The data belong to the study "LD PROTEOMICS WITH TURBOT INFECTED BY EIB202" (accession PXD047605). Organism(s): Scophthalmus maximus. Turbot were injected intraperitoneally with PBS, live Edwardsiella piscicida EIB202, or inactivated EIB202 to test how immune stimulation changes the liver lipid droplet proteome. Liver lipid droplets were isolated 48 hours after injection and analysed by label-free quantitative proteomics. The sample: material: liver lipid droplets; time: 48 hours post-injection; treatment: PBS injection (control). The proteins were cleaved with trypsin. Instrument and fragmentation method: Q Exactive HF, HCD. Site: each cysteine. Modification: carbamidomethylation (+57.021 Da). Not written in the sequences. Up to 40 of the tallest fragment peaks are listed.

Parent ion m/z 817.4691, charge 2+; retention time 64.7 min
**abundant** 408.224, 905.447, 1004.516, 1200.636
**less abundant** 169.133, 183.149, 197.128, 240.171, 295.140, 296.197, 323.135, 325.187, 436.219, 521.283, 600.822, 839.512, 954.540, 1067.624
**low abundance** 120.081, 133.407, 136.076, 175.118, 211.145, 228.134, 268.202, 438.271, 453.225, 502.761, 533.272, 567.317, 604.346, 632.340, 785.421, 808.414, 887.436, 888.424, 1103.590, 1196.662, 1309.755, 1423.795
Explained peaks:
- 175.118: y1
- 839.512: y7
- 954.540: y8
- 1067.624: y9
- 1196.662: y10
- 1309.755: y11
- 1423.795: y12
- 211.145: b2
- 325.187: b3
- 438.271: b4
- 567.317: b5
- 183.149: a2
Leading candidate: PLNLEIDPNIQIVR
Confidence: 90%
Matched intensity: 12% | Bond coverage: 7 of 13 | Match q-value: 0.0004 | Peptide ends: one end was not made by the enzyme | Stretches of unproven order: P1-L2, P8-V13